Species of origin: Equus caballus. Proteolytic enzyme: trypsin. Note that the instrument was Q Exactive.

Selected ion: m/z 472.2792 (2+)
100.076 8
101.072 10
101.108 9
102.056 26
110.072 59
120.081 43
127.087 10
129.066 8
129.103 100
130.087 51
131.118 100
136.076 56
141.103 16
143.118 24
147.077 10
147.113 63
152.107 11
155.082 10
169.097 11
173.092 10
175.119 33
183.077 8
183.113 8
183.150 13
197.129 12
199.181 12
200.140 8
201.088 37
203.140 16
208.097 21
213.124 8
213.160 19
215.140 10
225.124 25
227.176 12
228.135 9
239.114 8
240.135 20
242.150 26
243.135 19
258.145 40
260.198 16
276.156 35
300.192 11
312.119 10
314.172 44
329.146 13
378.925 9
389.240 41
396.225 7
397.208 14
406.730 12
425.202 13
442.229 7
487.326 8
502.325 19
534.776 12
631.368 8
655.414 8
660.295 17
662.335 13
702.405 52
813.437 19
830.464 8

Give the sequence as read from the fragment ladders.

With m/z 472.2792 and charge 2+, the precursor has a neutral mass of 942.544 Da.

From a start of water plus a proton (19.018), the y ions read from the C-terminal end:
y1 147.113: +128.095 = K
y2 276.156: +129.043 = E
y3 389.240: +113.084 = L/I
y4 502.325: +113.085 = L/I
y5 631.368: +129.043 = E
y6 702.405: +71.037 = A
y7 830.464: +128.059 = Q
Delta mass, final y ion to intact peptide (MH+): 113.09 = L/I

b ladder as read from the N-terminus, with a proton (1.007) as the base:
b2 242.150: +241.143 = a mass that would fit L/I + Q
b4 442.229: +200.079 = a mass that would fit A + E

The matched sequence, LQAEILEK, has a theoretical mass of 942.539 Da. Telling L from I takes more than these masses.

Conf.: firm
Explained peaks:
147.113  y1
276.156  y2
389.240  y3
502.325  y4
631.368  y5
702.405  y6
830.464  y7
242.150  b2
442.229  b4
129.103  y1-H2O
130.087  y1-NH3
258.145  y2-H2O
813.437  y7-NH3
406.730  y7-H2O++
225.124  b2-NH3
425.202  b4-NH3
314.172  AEI internal
329.146  QAE internal
101.072  imm. Q
101.108  imm. K
102.056  imm. E